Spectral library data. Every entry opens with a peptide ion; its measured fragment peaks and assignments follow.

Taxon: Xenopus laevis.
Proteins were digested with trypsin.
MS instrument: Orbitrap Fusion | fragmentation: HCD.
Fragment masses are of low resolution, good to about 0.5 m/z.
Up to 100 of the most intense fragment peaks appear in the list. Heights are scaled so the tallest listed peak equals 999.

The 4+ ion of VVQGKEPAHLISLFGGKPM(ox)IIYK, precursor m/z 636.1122
	129.04 [999] [y1-H2O]
	130.00 [442]
	147.08 [410] [y1]
	171.20 [825] [a2]
	173.08 [302]
	199.17 [439] [b2]
	200.19 [280]
	201.11 [337]
	215.26 [193]
	228.27 [217]
	229.19 [390]
	244.20 [175]
	310.11 [326] [y2]
	311.20 [150]
	342.18 [543] [y5²⁺]
	343.20 [373]
	388.27 [166]
	390.34 [227]
	408.48 [300]
	423.26 [234] [y3]
	424.36 [224]
	431.17 [252]
	473.92 [326] [b9²⁺]
	479.06 [226]
	522.50 [263]
	530.09 [256]
	582.46 [269]
	586.73 [269] [b11²⁺]
	587.62 [290]
	592.76 [232]
	615.35 [297]
	627.73 [369]
	685.99 [496]
	687.31 [257] [b13²⁺]
	714.76 [282]
	716.53 [352]
	718.51 [292]
	775.71 [312]
	776.50 [442]
	780.52 [411] [y6]
	815.41 [856]
	816.33 [925]
	818.52 [254]
	819.58 [199]
	847.54 [209]
	869.68 [200]
	901.55 [140]
	926.46 [152]
	929.36 [142]
	942.63 [199]
	943.49 [162]
	951.73 [248]
	1022.50 [146] [y9]
	1023.59 [105] [y9+i]
	1039.26 [137]
	1041.67 [107] [b10-H2O]
	1055.77 [141]
	1087.61 [161]
	1106.76 [83]
	1108.14 [95]
	1121.24 [69]
	1129.77 [85]
	1169.59 [98] [y10]
	1173.57 [105]
	1201.07 [40]
	1217.53 [54]
	1228.70 [34]
	1251.57 [36]
	1260.95 [58]
	1286.98 [53]
	1306.64 [67]
	1308.25 [92]
	1310.01 [33]
	1322.68 [35]
	1350.70 [30]
	1370.74 [39]
	1409.57 [29]
	1419.34 [27]
	1421.68 [36]
	1436.48 [53]
	1482.96 [72] [y13]
	1483.63 [33]
	1501.84 [20] [b14-H2O]
	1520.85 [17]
	1527.70 [26]
	1534.74 [22]
	1558.36 [14]
	1570.86 [14]
	1625.82 [16]
	1645.63 [13]
	1651.59 [13]
	1657.42 [15]
	1664.34 [16]
	1669.00 [17]
	1733.65 [11]
	1750.90 [10]
	1767.73 [13]
	1931.73 [16]
Assignment confidence: 99%

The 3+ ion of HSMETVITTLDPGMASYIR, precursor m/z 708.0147
	129.10 [219]
	147.05 [132]
	173.11 [324]
	175.16 [118] [y1]
	185.05 [160]
	187.11 [132]
	201.22 [168]
	215.09 [79]
	225.17 [79] [b2]
	226.20 [67]
	244.27 [241]
	262.11 [121]
	329.09 [80]
	330.10 [97]
	331.30 [74]
	342.19 [60]
	361.11 [74]
	395.18 [68]
	441.22 [83]
	443.09 [84]
	447.82 [310] [y8²⁺]
	474.74 [147]
	480.22 [94]
	482.83 [173]
	508.11 [103]
	538.23 [178] [y4]
	568.15 [97] [b5-H2O]
	573.39 [100]
	579.21 [126]
	586.09 [112] [b5]
	608.50 [142]
	609.24 [155] [y5]
	667.26 [180] [b6-H2O]
	678.42 [165]
	685.29 [349] [b6]
	686.24 [144] [b6+i]
	787.35 [86]
	797.27 [265] [y7]
	798.32 [255]
	799.41 [154]
	819.42 [176] [y15²⁺]
	833.53 [275]
	876.11 [312]
	894.39 [999] [y8]
	895.30 [593] [y8+i]
	896.42 [274]
	918.57 [164]
	926.19 [188]
	940.49 [164] [y17-H2O²⁺]
	948.49 [120]
	964.31 [96]
	983.36 [128]
	1009.46 [194] [y9]
	1010.47 [197]
	1011.38 [63]
	1046.30 [64]
	1068.26 [83]
	1069.47 [76]
	1102.26 [47]
	1113.61 [50] [b10]
	1123.55 [42]
	1132.38 [39]
	1151.42 [58]
	1152.47 [95]
	1202.87 [38]
	1203.80 [33]
	1215.61 [83]
	1216.65 [97]
	1226.76 [32]
	1229.55 [52]
	1308.68 [17]
	1316.09 [21]
	1320.61 [18]
	1325.51 [53] [b12]
	1326.30 [27]
	1396.59 [26]
	1418.82 [12]
	1451.58 [15]
	1475.42 [10]
	1496.01 [21]
	1502.55 [11]
	1571.88 [11]
	1577.80 [22]
	1619.67 [24]
	1644.86 [10]
	1649.82 [14]
	1660.66 [25]
	1939.91 [14]
Assignment confidence: 99%

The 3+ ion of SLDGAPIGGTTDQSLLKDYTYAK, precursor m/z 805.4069
	129.10 [148] [y1-H2O]
	135.97 [138] [imm Y]
	159.14 [93]
	173.10 [580] [a2]
	183.15 [293] [b2-H2O]
	199.15 [107]
	201.11 [184] [b2]
	214.10 [79]
	216.07 [73]
	218.22 [153] [y2]
	227.08 [122]
	244.08 [240]
	312.21 [78]
	313.09 [154]
	316.14 [126] [b3]
	331.01 [79]
	381.23 [111] [y3]
	399.06 [94]
	407.27 [53]
	416.21 [140] [a5]
	426.19 [120] [b5-H2O]
	428.24 [50]
	444.11 [90] [b5 or y11³⁺]
	497.16 [52]
	509.80 [70]
	512.46 [45]
	522.05 [101]
	575.39 [61]
	577.61 [57]
	588.07 [62]
	625.50 [83] [y17³⁺]
	642.30 [89] [b14-H2O²⁺ or b14-NH3²⁺]
	645.30 [85] [y5]
	657.90 [112] [y18³⁺]
	664.52 [57]
	699.52 [55]
	734.40 [77]
	746.64 [60]
	761.40 [78]
	770.47 [72]
	773.41 [82] [y13²⁺]
	796.55 [66]
	855.38 [89]
	881.22 [638] [y16²⁺]
	881.98 [246]
	888.41 [136] [y7]
	938.38 [84]
	944.98 [114]
	976.39 [299]
	977.62 [193]
	986.27 [999] [y18²⁺]
	987.01 [498]
	1001.52 [42] [y8]
	1002.40 [49]
	1006.19 [44]
	1007.24 [58]
	1083.53 [42]
	1099.58 [90]
	1108.56 [84]
	1117.67 [50]
	1136.68 [46]
	1153.52 [48]
	1154.66 [66]
	1155.57 [56]
	1201.69 [55] [y10]
	1202.72 [46] [y10+i]
	1204.53 [43]
	1211.63 [45]
	1233.84 [41]
	1282.64 [60] [b14-H2O]
	1326.62 [38]
	1329.71 [45] [y11]
	1330.84 [33] [y11+i]
	1391.77 [54]
	1392.54 [41]
	1393.66 [34]
	1400.49 [25]
	1402.92 [29]
	1444.65 [24] [y12]
	1459.03 [17]
	1462.74 [34]
	1491.62 [18]
	1509.94 [20]
	1544.67 [17]
	1545.91 [22] [y13]
	1546.94 [49]
	1547.76 [18]
	1591.80 [22]
	1639.72 [13]
	1647.82 [30]
	1649.21 [11]
	1679.03 [11]
	1687.92 [16]
	1705.83 [13]
	1737.47 [14]
	1760.83 [18] [y16]
	1761.72 [29]
	1763.84 [12]
	1870.70 [24]
Assignment confidence: 99%

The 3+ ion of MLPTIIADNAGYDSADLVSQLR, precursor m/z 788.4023
	129.10 [98]
	136.02 [502] [imm Y]
	173.08 [134]
	175.09 [230] [y1]
	181.08 [130]
	199.04 [147]
	203.02 [111]
	217.12 [385] [a2]
	221.15 [89]
	245.12 [164] [b2]
	288.21 [167] [y2]
	294.15 [157]
	301.12 [105]
	312.07 [181]
	313.13 [86]
	389.12 [130]
	397.29 [100]
	399.23 [97] [y3-NH3]
	416.29 [141] [y3]
	425.25 [242] [b4-H2O]
	426.33 [137]
	443.16 [79] [b4]
	468.18 [67]
	486.22 [77] [y4-NH3]
	503.26 [999] [y4]
	504.30 [286] [y4+i]
	538.23 [225] [b5-H2O]
	539.27 [75] [b5-H2O+i]
	556.34 [178] [b5]
	557.27 [81] [b5+i]
	602.32 [581] [y5]
	603.27 [229] [y5+i]
	609.38 [91]
	611.26 [128]
	669.38 [138] [b6]
	690.27 [80]
	707.38 [82]
	715.36 [286] [y6]
	716.36 [210]
	777.03 [67]
	779.49 [76]
	796.37 [79]
	830.44 [616] [y7]
	831.44 [308] [y7+i]
	832.61 [100]
	836.35 [85]
	853.43 [94]
	855.40 [79] [b8]
	901.48 [242] [y8]
	902.42 [201]
	952.61 [63]
	970.43 [73] [y9-H2O]
	988.47 [297] [y9]
	989.41 [169] [y9+i]
	1041.22 [90]
	1046.81 [59]
	1049.34 [96]
	1085.50 [59] [y10-H2O]
	1091.61 [66]
	1097.53 [73] [b11]
	1103.51 [320] [y10]
	1104.53 [314]
	1105.54 [108]
	1153.51 [64]
	1158.18 [77]
	1158.94 [89]
	1206.49 [65]
	1207.77 [69]
	1248.93 [74]
	1266.59 [70] [y11]
	1267.57 [91]
	1277.55 [66]
	1323.63 [185] [y12]
	1324.60 [205]
	1325.64 [36]
	1381.62 [38]
	1394.65 [38] [y13]
	1395.75 [36] [y13+i]
	1404.63 [66]
	1405.67 [80]
	1409.73 [25]
	1414.33 [32]
	1437.35 [20]
	1466.51 [26]
	1508.72 [12] [y14]
	1509.71 [21]
	1536.76 [13]
	1624.85 [19]
	1649.72 [15]
	1695.83 [18]
	1696.78 [17]
	1808.90 [12]
Assignment confidence: 99%